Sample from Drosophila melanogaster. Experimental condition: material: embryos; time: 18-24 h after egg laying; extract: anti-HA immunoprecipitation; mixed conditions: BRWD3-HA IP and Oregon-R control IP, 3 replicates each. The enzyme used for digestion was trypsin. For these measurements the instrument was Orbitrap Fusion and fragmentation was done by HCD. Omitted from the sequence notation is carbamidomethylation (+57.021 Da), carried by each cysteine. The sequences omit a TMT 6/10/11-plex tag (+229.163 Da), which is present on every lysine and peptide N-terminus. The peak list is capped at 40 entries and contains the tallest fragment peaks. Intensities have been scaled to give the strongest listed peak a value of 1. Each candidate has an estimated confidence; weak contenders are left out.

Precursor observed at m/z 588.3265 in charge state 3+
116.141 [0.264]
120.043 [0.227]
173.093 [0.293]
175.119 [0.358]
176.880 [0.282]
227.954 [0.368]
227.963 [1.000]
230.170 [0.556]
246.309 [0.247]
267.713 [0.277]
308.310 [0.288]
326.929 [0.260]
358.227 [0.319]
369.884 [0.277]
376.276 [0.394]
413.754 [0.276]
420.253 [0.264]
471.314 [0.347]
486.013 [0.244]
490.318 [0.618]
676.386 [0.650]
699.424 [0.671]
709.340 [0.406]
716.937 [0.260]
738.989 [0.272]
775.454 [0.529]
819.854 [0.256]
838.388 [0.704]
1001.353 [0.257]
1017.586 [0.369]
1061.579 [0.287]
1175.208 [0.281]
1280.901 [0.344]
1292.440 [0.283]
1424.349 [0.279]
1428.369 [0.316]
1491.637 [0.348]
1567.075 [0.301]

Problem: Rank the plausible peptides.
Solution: QLVELLESWNFR - 0.99

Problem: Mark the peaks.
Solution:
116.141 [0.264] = unassigned
120.043 [0.227] = unassigned
173.093 [0.293] = unassigned
175.119 [0.358] = y1
176.880 [0.282] = unassigned
227.954 [0.368] = unassigned
227.963 [1.000] = unassigned
230.170 [0.556] = whole tag
246.309 [0.247] = unassigned
267.713 [0.277] = unassigned
308.310 [0.288] = unassigned
326.929 [0.260] = unassigned
358.227 [0.319] = b1
369.884 [0.277] = unassigned
376.276 [0.394] = unassigned
413.754 [0.276] = unassigned
420.253 [0.264] = unassigned
471.314 [0.347] = b2
486.013 [0.244] = unassigned
490.318 [0.618] = unassigned
676.386 [0.650] = unassigned
699.424 [0.671] = b4
709.340 [0.406] = y5
716.937 [0.260] = unassigned
738.989 [0.272] = unassigned
775.454 [0.529] = unassigned
819.854 [0.256] = unassigned
838.388 [0.704] = y6
1001.353 [0.257] = unassigned
1017.586 [0.369] = unassigned
1061.579 [0.287] = unassigned
1175.208 [0.281] = unassigned
1280.901 [0.344] = unassigned
1292.440 [0.283] = unassigned
1424.349 [0.279] = unassigned
1428.369 [0.316] = unassigned
1491.637 [0.348] = unassigned
1567.075 [0.301] = unassigned

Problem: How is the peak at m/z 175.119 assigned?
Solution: The annotation at m/z 175.119 is y1, which stands for the last residue (R), charge 1+.